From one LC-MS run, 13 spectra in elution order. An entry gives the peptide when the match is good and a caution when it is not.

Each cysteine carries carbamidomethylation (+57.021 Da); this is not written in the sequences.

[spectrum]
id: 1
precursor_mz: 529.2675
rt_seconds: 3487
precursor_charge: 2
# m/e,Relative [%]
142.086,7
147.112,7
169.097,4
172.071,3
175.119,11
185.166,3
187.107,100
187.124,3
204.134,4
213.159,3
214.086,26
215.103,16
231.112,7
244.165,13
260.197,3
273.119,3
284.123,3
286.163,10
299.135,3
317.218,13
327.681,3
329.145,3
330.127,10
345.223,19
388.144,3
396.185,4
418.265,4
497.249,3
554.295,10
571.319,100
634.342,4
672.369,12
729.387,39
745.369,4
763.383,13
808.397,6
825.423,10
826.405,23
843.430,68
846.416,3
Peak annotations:
175.12: y1 +R
345.22: y3 +GL
571.32: y5 +PE
286.16: y5++
672.37: y6 +T
729.39: y7 +G
843.43: y8 +N
215.10: b2 +DV
329.15: b3 +N
554.30: y5-NH3
327.68: y6-H2O++
825.42: y8-H2O
826.41: y8-NH3
187.11: a2
172.07: internal NG
273.12: internal NGT
284.12: internal PEG
Likeliest peptide: DVNGTPEGLR [0.99]
Cleavages seen: 6 of 9

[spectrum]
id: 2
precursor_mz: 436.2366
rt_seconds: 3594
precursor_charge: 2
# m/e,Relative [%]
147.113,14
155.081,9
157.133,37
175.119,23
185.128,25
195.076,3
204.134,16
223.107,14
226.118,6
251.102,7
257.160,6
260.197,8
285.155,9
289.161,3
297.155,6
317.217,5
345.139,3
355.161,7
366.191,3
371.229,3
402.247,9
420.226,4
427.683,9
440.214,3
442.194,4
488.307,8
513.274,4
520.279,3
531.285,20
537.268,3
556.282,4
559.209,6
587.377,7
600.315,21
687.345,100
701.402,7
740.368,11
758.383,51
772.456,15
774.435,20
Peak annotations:
175.12: y1 +R
600.32: y4 +YYV
687.35: y5 +S
758.38: y6 +A
185.13: b2 +LA
257.16: y2-NH3
420.23: y3-NH3
740.37: y6-H2O
157.13: a2
223.11: internal SY-CO
251.10: internal SY
Likeliest peptide: LASYYVR [0.99]
Cleavages seen: 4 of 6
Likely co-fragmented peptide: VGQVVELK (2+, m/z 436.27): y1 147.11, y2 260.20, b3 285.16, y4 488.31, y5 587.38, y7 772.46

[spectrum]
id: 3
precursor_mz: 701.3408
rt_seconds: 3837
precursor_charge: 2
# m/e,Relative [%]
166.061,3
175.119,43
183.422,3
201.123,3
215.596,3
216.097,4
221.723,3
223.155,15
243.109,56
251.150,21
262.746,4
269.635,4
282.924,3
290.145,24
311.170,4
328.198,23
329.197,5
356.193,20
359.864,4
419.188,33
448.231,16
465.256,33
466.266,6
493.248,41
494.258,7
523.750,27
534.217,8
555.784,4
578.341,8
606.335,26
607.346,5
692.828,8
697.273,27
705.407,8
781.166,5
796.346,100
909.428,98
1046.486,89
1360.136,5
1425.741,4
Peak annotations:
175.12: y1 +R
290.15: y2 +D
419.19: y3 +E
534.22: y4 +D
697.27: y5 +Y
796.35: y6 +V
909.43: y7 +I
1046.49: y8 +H
523.75: y8++
243.11: b3 +GAN
356.19: b4 +I
493.25: b5 +H
606.34: b6 +I
705.41: b7 +V
328.20: a4
465.26: a5
578.34: a6
692.83: prec-NH3++
223.16: internal IH-CO
251.15: internal IH
Likeliest peptide: GANIHIVYDEDR [0.99]
Cleavages seen: 9 of 11

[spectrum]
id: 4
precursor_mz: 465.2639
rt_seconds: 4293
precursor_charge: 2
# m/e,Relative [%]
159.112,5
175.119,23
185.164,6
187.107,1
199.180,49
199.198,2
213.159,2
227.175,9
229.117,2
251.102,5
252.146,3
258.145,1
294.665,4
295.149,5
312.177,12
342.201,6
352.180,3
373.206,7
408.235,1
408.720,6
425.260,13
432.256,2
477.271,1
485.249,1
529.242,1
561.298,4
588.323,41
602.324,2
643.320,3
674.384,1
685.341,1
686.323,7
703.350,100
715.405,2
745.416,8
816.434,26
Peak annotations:
175.12: y1 +R
312.18: y2 +H
425.26: y3 +L
588.32: y4 +Y
294.67: y4++
703.35: y5 +D
352.18: y5++
816.43: y6 +L
408.72: y6++
227.18: b2 +LL
342.20: b3 +D
295.15: y2-NH3
408.24: y3-NH3
685.34: y5-H2O
686.32: y5-NH3
199.18: a2
229.12: internal LD
529.24: internal DYLH
Likeliest peptide: LLDYLHR [0.99]
Cleavages seen: 6 of 6

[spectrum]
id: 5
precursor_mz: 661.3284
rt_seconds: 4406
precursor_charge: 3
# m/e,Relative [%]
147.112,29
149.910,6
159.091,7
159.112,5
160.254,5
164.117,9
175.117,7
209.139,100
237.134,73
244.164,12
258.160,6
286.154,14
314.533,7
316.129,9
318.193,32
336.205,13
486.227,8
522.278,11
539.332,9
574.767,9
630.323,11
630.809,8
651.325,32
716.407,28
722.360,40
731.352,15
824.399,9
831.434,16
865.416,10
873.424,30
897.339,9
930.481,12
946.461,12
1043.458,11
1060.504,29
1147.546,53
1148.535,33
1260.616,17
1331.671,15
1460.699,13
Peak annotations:
147.11: y1 +K
716.41: y6
831.43: y7 +D
946.46: y8 +D
1060.50: y9 +N
1147.55: y10 +S
1260.62: y11 +L
630.81: y11++
1331.67: y12 +A
1460.70: y13 +E
873.42: y15++ +VW
237.13: b2 +HV
336.21: b3 +V
522.28: b4 +W
651.33: b5 +E
722.36: b6 +A
1043.46: y9-NH3
318.19: b3-H2O
209.14: a2
258.16: internal VW-CO
286.15: internal VW
316.13: internal WE
486.23: internal DDVR
159.09: Imm-W
Likeliest peptide: HVVWEALSNDDVREGQK [0.99]
Cleavages seen: 11 of 16

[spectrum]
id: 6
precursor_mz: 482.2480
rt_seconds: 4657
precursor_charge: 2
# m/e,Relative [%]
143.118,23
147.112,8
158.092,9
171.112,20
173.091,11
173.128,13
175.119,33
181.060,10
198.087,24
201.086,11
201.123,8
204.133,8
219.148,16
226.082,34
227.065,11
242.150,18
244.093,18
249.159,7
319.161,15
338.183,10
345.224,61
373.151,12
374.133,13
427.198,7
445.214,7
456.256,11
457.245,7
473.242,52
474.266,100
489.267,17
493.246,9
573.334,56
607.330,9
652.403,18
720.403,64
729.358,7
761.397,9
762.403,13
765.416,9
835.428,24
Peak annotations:
175.12: y1 +R
345.22: y3 +GI
474.27: y4 +E
573.33: y5 +V
720.40: y6 +F
835.43: y7 +D
244.09: b2 +QD
158.09: y1-NH3
456.26: y4-H2O
226.08: b2-H2O
227.07: b2-NH3
373.15: b3-H2O
374.13: b3-NH3
473.24: prec-H2O++
143.12: internal GI-CO
171.11: internal GI
Likeliest peptide: QDFVEGIR [0.99]
Cleavages seen: 6 of 7

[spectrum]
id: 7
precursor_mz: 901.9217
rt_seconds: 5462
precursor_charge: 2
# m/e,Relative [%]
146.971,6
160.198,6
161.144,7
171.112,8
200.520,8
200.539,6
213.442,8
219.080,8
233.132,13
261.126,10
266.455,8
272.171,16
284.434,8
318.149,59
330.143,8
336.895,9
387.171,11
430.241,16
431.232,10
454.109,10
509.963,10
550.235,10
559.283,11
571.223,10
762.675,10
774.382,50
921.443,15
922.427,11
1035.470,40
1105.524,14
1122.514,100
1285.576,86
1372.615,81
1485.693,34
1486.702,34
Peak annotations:
272.17: y2 +PR
430.24: y4 +GT
559.28: y5 +E
774.38: y8 +SGA
921.44: y9 +F
1122.51: y11 +SN
1285.58: y12 +Y
1372.62: y13 +S
1485.69: y14 +L
171.11: b2 +VA
318.15: b3 +M(ox)
431.23: b4 +L
219.08: internal AM(ox)
233.13: internal M(ox)L-CO
261.13: internal M(ox)L
1486.70: y14 13C
Likeliest peptide: VAM(ox)LSYSNFSGAEGTPR [0.99]
Cleavages seen: 10 of 16

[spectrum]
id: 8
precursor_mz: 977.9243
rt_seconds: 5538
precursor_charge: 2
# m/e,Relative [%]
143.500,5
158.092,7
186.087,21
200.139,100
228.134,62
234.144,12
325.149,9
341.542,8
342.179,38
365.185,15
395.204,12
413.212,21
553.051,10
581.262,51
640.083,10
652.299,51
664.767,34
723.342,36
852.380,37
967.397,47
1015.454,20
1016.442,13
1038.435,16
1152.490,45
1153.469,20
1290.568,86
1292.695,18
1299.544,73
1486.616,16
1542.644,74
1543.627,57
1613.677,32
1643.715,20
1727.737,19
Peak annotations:
234.14: y2 +SK
365.19: y3 +M
581.26: y5 +SE
652.30: y6 +A
723.34: y7 +A
852.38: y8 +E
967.40: y9 +D
1038.44: y10 +A
1152.49: y11 +N
1299.54: y12 +F
1542.64: y15 +GGE
1613.68: y16 +A
1727.74: y17 +N
228.13: b2 +NI
342.18: b3 +N
413.21: b4 +A
325.15: b3-NH3
395.20: b4-H2O
200.14: a2
158.09: internal NA-CO
186.09: internal NA
Likeliest peptide: NINAGGEFNADEAASEMSK [0.99]
Cleavages seen: 13 of 18

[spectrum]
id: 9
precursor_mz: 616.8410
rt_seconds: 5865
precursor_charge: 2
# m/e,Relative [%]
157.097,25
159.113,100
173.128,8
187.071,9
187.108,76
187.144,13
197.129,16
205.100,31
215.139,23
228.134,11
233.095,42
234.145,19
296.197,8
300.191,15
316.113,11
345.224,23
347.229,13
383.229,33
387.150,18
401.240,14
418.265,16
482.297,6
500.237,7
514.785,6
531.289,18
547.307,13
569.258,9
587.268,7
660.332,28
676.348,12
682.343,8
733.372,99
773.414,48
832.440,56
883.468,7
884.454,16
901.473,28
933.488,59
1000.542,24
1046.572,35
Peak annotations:
234.15: y2 +SK
347.23: y3 +L
418.27: y4 +A
547.31: y5 +E
676.35: y6 +E
733.37: y7 +G
832.44: y8 +V
933.49: y9 +T
1046.57: y10 +L
187.11: b2 +SV
300.19: b3 +L
401.24: b4 +T
514.79: y10-H2O++
383.23: b4-H2O
482.30: b5-H2O
159.11: a2
157.10: internal VG
187.07: internal GE
187.14: internal LT-CO
197.13: internal LT-H2O
215.14: internal LT
316.11: internal GEE
387.15: internal GEEA
Likeliest peptide: SVLTVGEEALSK [0.99]
Cleavages seen: 9 of 11
Likely co-fragmented peptide: TMVQLEADLGR (2+, m/z 616.82): b2 233.10, y3 345.22, y5 531.29, y6 660.33, y7 773.41, y8 901.47, y9 1000.54

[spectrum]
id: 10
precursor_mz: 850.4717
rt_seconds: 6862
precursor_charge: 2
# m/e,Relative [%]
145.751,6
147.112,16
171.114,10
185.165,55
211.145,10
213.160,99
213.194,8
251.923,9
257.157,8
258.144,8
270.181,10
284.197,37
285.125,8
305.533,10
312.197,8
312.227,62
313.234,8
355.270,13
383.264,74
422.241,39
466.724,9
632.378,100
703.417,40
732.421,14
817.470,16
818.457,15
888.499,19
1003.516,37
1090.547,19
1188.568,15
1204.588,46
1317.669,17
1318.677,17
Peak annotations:
147.11: y1 +K
422.24: y3 +FQ
632.38: y5 +PI
703.42: y6 +A
817.47: y7 +N
888.50: y8 +A
1003.52: y9 +D
1090.55: y10 +S
1204.59: y11 +N
1317.67: y12 +I
213.16: b2 +VI
312.23: b3 +V
383.26: b4 +A
258.14: y2-NH3
185.17: a2
355.27: a4
171.11: internal VA
211.15: internal PI
284.20: internal IVA
1318.68: y12 13C
Likeliest peptide: VIVAINSDANAPIFQK [0.99]
Cleavages seen: 12 of 15

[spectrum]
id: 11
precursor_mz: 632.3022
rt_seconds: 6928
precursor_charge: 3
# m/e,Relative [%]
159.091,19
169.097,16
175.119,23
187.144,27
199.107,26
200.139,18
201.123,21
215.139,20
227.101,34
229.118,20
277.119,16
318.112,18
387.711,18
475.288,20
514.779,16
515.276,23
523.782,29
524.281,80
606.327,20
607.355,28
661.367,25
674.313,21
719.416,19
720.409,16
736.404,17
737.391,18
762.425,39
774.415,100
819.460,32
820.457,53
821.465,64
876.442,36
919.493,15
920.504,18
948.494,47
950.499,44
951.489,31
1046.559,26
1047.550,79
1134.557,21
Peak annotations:
606.33: y5
774.42: y7 +PA
387.71: y7++
Likeliest peptide: MAAEEIDM(ox)TLPAFSQPK [0.50] / M(ox)AAEEIDMTLPAFSQPK [0.10]

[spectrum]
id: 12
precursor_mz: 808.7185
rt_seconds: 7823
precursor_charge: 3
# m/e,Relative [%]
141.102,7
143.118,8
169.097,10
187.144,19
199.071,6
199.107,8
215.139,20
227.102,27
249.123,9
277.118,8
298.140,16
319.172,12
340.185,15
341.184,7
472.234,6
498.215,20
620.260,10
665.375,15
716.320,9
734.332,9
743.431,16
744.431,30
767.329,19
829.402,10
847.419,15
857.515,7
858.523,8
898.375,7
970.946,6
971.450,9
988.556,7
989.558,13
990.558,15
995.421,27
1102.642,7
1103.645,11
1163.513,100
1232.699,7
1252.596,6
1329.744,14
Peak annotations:
319.17: y3 +SGR
620.26: y6 +GED
767.33: y7 +F
898.38: y8 +M
995.42: y9 +P
498.22: y9++
1163.51: y11 +PA
277.12: b2 +EF
734.33: b7
847.42: b8 +I
716.32: b7-H2O
829.40: b8-H2O
249.12: a2
141.10: internal PA-CO
169.10: internal PA
Likeliest peptide: EFVTEAGIVESVPAPMFGEDSGR [0.90]
Cleavages seen: 9 of 22

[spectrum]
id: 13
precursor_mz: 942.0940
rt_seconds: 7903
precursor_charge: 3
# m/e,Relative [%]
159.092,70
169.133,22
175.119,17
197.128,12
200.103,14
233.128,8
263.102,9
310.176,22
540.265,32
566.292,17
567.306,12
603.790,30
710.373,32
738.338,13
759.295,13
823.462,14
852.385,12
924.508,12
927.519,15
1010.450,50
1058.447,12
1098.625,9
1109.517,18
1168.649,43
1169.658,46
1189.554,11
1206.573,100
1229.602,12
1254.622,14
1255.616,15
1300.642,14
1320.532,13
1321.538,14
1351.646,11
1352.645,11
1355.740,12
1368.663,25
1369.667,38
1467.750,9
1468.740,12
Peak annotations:
175.12: y1 +R
566.29: y4 +IYD
738.34: y6 +GD
852.39: y7 +N
1010.45: y9 +GT
1109.52: y10 +V
1206.57: y11 +P
603.79: y11++
200.10: b2 +AQ
1189.55: y11-NH3
759.30: internal PYYGYD
Likeliest peptide: AQPYYGYDALDFDVPVGTNGDIYDR [0.90]
Cleavages seen: 8 of 24

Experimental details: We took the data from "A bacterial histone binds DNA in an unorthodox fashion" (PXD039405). Sample details: organism: Bdellovibrio bacteriovorus; material: cells; extract: whole cell extract; method: Q Exactive, HCD, 120 min gradient. Protease: trypsin. Fragmented using HCD.